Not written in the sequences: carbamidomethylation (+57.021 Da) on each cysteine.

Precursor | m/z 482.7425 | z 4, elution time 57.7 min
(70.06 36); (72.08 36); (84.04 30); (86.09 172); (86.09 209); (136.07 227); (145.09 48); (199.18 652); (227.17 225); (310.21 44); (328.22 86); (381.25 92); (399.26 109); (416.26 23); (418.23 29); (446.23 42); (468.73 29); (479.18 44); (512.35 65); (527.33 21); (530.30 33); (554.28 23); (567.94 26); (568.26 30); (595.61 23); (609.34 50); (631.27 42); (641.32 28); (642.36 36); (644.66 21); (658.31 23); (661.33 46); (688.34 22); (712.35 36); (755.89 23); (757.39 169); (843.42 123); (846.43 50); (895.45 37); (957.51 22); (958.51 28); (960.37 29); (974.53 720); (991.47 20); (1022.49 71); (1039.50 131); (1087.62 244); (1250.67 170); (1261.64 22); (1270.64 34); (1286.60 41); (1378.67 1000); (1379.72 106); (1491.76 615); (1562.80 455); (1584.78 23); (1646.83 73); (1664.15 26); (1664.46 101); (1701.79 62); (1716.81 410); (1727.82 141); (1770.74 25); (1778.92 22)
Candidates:
1) LITAIGDVVNHDPVVGDR + a calcium ion in place of two protons (+37.947 Da) (site open) - 40%
Precursor neutral mass: 1926.941 Da
Explained peaks:
(70.06 36) = ?; (72.08 36) = ?; (84.04 30) = ?; (86.09 172) = ?; (86.09 209) = ?; (136.07 227) = ?; (145.09 48) = ?; (199.18 652) = a2; (227.17 225) = b2; (310.21 44) = b3-H2O; (328.22 86) = b3; (381.25 92) = b4-H2O; (399.26 109) = b4; (416.26 23) = ?; (418.23 29) = ?; (446.23 42) = y4; (468.73 29) = ?; (479.18 44) = ?; (512.35 65) = b5; (527.33 21) = ?; (530.30 33) = ?; (554.28 23) = y10++; (567.94 26) = y16+++; (568.26 30) = ?; (595.61 23) = ?; (609.34 50) = ?; (631.27 42) = ?; (641.32 28) = ?; (642.36 36) = y6; (644.66 21) = ?; (658.31 23) = ?; (661.33 46) = ?; (688.34 22) = ?; (712.35 36) = ?; (755.89 23) = ?; (757.39 169) = y7; (843.42 123) = ?; (846.43 50) = ?; (895.45 37) = ?; (957.51 22) = ?; (958.51 28) = ?; (960.37 29) = ?; (974.53 720) = ?; (991.47 20) = y9-NH3; (1022.49 71) = ?; (1039.50 131) = ?; (1087.62 244) = ?; (1250.67 170) = ?; (1261.64 22) = ?; (1270.64 34) = ?; (1286.60 41) = b12; (1378.67 1000) = ?; (1379.72 106) = ?; (1491.76 615) = ?; (1562.80 455) = ?; (1584.78 23) = ?; (1646.83 73) = ?; (1664.15 26) = ?; (1664.46 101) = ?; (1701.79 62) = y16; (1716.81 410) = ?; (1727.82 141) = ?; (1770.74 25) = ?; (1778.92 22) = ?

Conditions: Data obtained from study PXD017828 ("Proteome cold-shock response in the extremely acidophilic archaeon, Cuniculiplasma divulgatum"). The sample was obtained from Cuniculiplasma divulgatum. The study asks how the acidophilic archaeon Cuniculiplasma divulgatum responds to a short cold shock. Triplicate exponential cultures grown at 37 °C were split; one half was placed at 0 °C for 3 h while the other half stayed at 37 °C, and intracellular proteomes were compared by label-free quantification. Experimental condition: strain: S5 (JCM 30642T); material: cells; medium: modified DSMZ medium 88. Enzyme used for proteolysis: trypsin.